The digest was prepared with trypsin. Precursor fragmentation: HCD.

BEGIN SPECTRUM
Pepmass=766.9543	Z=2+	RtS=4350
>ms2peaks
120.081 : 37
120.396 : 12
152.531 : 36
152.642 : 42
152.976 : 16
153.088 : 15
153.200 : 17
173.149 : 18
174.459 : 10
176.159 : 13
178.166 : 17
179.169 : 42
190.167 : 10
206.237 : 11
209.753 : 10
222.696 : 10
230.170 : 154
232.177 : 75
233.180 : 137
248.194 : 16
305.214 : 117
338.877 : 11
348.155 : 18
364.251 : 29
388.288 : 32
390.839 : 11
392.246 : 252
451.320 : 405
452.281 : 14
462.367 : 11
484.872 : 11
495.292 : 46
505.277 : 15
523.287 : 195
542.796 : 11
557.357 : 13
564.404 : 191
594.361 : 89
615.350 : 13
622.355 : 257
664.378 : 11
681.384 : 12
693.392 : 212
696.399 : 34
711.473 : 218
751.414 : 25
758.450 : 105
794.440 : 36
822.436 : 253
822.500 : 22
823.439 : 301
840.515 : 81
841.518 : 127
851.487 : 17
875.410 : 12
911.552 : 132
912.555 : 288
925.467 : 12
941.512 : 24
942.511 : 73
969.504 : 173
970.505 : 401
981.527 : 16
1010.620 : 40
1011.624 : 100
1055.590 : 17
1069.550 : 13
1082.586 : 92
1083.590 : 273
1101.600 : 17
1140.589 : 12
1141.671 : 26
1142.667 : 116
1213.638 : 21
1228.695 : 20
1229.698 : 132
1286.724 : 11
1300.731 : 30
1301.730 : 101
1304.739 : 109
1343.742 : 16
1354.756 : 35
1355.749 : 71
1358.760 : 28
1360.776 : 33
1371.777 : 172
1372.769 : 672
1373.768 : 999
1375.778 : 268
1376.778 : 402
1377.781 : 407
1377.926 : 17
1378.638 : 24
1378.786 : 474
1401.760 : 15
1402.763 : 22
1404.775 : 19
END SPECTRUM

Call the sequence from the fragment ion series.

The precursor at m/z 766.9543 with charge 2+ has a neutral mass of 1531.894 Da.

In the y series, reading runs from the C-terminus and begins at water plus a proton (19.018):
y1 451.320: +432.302 = K(+304.21)
y2 564.404: +113.084 = L/I
y3 711.473: +147.069 = F
y4 840.515: +129.042 = E
y5 911.552: +71.037 = A
y6 1010.620: +99.068 = V
y7 1141.671: +131.051 = M
Going from the last y ion to the whole peptide (MH+): 391.23 = S with the terminal +304.21

For the b series, read from the N-terminus and start from a proton (1.007):
b1 392.246: +391.239 = S with the terminal +304.21
b2 523.287: +131.041 = M
b3 622.355: +99.068 = V
b4 693.392: +71.037 = A
b5 822.436: +129.044 = E
b6 969.504: +147.068 = F
b7 1082.586: +113.082 = L/I
Remainder from the last b ion to MH+ minus water: 432.30 = K(+304.21)

The assignment is (tmtpro)-SMVAEFLK(tmtpro), and calculation gives its mass as 1531.893 Da. The ladders do not distinguish L from I.

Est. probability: 0.99
Ions assigned:
- 120.081: imm F
- 305.214: cleaved tag
- 348.155: internal AEF
- 364.251: a_1
- 392.246: b_1
- 451.320: y_1
- 495.292: a_2
- 505.277: b_2-H2O
- 523.287: b_2
- 564.404: y_2
- 594.361: a_3
- 622.355: b_3
- 693.392: b_4
- 711.473: y_3
- 794.440: a_5
- 822.436: b_5
- 822.500: y_4-H2O
- 840.515: y_4
- 911.552: y_5
- 941.512: a_6
- 969.504: b_6
- 1010.620: y_6
- 1082.586: b_7
- 1141.671: y_7